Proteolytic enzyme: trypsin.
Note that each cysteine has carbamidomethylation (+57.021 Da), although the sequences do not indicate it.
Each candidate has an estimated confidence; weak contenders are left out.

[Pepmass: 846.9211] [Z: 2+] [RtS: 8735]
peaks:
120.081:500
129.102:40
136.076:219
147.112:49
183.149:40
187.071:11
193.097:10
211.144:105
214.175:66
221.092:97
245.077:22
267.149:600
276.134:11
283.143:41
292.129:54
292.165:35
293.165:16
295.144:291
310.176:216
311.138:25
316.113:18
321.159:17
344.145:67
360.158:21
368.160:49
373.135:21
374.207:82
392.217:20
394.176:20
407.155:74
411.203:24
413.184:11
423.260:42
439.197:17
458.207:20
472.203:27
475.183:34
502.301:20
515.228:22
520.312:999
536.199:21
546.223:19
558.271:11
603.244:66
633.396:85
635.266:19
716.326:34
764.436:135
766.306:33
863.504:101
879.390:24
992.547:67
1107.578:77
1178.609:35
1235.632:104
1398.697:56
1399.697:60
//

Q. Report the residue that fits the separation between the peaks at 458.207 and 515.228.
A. The gap comes to 57.021. The residue that fits is glycine (G), residue mass 57.021.

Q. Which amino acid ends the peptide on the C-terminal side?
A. Lysine (K).

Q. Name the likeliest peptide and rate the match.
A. {"FFYGADEVMIPLYK": "99%"}

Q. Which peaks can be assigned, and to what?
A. [(147.112, "y1 +K"), (310.176, "y2 +Y"), (423.260, "y3 +L"), (520.312, "y4 +P"), (633.396, "y5 +I"), (764.436, "y6 +M"), (863.504, "y7 +V"), (992.547, "y8 +E"), (1107.578, "y9 +D"), (1178.609, "y10 +A"), (1235.632, "y11 +G"), (1398.697, "y12 +Y"), (295.144, "b2 +FF"), (458.207, "b3 +Y"), (515.228, "b4 +G"), (129.102, "y1-H2O"), (292.165, "y2-H2O"), (502.301, "y4-H2O"), (267.149, "a2"), (183.149, "IP-CO internal"), (187.071, "AD internal"), (193.097, "YG-CO internal"), (211.144, "IP internal"), (221.092, "YG internal"), (245.077, "DE internal"), (283.143, "FY-CO internal"), (292.129, "YGA internal"), (311.138, "FY internal"), (316.113, "ADE internal"), (344.145, "DEV internal"), (360.158, "EVM internal"), (368.160, "FYG internal"), (373.135, "GADE internal"), (374.207, "PLY internal"), (407.155, "YGAD internal"), (439.197, "FYGA internal"), (475.183, "DEVM internal"), (120.081, "imm. F"), (136.076, "imm. Y"), (1399.697, "y12 M+1")]

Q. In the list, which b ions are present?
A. b2, b3 and b4.

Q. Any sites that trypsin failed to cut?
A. None were missed.

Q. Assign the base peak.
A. Identity of m/z 520.312: y4 - the last 4 residues (PLYK), charge 1+.